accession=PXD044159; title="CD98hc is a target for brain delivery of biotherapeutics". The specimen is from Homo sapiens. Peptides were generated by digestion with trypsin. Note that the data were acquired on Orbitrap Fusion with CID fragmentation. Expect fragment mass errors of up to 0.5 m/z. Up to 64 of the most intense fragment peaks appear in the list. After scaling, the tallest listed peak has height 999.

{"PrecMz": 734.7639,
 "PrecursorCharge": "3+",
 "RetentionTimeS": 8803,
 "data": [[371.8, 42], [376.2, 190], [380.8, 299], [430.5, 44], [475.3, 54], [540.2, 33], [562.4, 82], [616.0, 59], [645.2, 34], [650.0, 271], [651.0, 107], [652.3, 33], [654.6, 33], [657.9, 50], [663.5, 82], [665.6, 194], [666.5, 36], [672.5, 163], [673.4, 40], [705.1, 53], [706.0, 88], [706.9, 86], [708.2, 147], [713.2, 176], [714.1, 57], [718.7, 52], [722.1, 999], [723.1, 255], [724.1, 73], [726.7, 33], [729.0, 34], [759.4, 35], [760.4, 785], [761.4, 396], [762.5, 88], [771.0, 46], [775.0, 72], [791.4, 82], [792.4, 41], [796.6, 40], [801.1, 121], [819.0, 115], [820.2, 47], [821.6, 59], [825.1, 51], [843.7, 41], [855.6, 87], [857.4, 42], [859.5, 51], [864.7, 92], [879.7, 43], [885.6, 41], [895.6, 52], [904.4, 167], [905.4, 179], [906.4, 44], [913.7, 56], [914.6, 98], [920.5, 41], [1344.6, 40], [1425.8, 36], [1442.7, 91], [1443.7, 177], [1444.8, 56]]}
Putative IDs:
  EHLLQGLLPDVQVPTSVK(+229.16) | 0.99
PTMs: a TMT 6/10/11-plex tag on K18
Precursor mass error: +3.5 ppm
Explained intensity: 58%
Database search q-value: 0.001
From protein: Structural maintenance of chromosomes flexible hinge domain-containing protein 1 (SMCHD1, A6NHR9)
Measured neutral mass: 2201.270 Da
Stretches of unproven order: E1-L8, P9-Q12, P14-T15
Ion assignments: 376.2 (y1+); 380.8 (y5++); 430.5 (y6++); 562.4 (y3+); 650.0 (y10++); 663.5 (y4+ or b12-H2O++); 672.5 (b12++); 713.2 (b13-H2O++ or b13-NH3++); 722.1 (b13++); 760.4 (y5+); 761.4 (y5+ isotope); 791.4 (b7+ or y13++); 855.6 (y14++ or b16-H2O++); 859.5 (y6+); 864.7 (b16++); 904.4 (b8+); 905.4 (b17-NH3++ or b17-H2O++); 1425.8 (b13-NH3+); 1442.7 (b13+)